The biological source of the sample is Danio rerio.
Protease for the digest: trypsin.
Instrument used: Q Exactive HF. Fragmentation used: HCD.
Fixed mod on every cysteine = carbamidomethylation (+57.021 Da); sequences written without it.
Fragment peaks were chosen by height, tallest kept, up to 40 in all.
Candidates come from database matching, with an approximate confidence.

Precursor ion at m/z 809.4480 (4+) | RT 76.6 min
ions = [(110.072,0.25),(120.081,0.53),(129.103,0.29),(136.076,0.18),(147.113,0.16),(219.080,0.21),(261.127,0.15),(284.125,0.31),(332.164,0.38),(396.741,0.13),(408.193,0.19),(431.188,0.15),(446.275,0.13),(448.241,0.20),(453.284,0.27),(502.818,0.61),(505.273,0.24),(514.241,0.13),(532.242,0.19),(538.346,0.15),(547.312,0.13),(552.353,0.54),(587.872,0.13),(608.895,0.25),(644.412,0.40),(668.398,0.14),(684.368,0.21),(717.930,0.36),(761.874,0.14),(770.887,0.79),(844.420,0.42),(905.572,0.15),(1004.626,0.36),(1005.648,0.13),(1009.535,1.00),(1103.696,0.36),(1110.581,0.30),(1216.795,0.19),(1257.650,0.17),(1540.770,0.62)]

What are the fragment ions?
immonium H (110.072), immonium F (120.081), y1-H2O (129.103), y1 (147.113), int(AM[Oxidation]) (219.080), int(M[Oxidation]L) (261.127), int(PAD) (284.125), int(IAM[Oxidation]) (332.164), b7^2 (396.741), int(M[Oxidation]LF) (408.193), y4 (448.241), b8^2 (453.284), b9^2 (502.818), y9^2 (505.273), int(PADFT) (532.242), y5 (547.312), b10^2 (552.353), b11^2 (608.895), b12^2 (644.412), y6 (684.368), b13^2 (717.930), y14^2 (770.887), y15^2 (844.420), b9 (1004.626), y9 (1009.535), b10 (1103.696), y10 (1110.581), y11 (1257.650), y14 (1540.770)

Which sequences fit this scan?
{"KILSHNVIVVIAM[Oxidation]LFPADFTPEVHVSVDK": "firm"}

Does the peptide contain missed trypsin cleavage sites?
1 altogether: after K1.